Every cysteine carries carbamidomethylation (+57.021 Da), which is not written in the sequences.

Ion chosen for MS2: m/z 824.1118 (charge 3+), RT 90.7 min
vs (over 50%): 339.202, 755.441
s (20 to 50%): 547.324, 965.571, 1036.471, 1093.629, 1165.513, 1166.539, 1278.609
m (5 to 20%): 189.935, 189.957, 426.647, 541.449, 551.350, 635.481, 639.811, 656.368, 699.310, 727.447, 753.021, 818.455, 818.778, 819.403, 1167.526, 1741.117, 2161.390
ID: RILGESVPLQVLEEQNKGMMAK
Certainty: very likely
Runners-up: -
Calculated mass: 2469.3084 Da
Backbone bonds with an ion: 7 of 21
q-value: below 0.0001
Source protein: Septum site-determining protein MinD (BATR1942_11760, A0ABN3ZBF1)
Species: Bacillus atrophaeus
Neutral mass: 2469.314 Da
Order not fixed by the main ion series: R1-S6, P8-L9, E14-K22
Peak identities: y9 1036.471, y10 1165.513, y11 1278.609, y11^2 639.811, b6 656.368, b7 755.441, b9 965.571, b10 1093.629, b10^2 547.324, internal PLQ 339.202, internal PLQVL 551.350

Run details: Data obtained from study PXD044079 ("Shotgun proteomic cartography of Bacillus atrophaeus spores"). The origin of the sample is Bacillus atrophaeus ATCC 9372. enzyme=trypsin. The instrument was Q Exactive HF.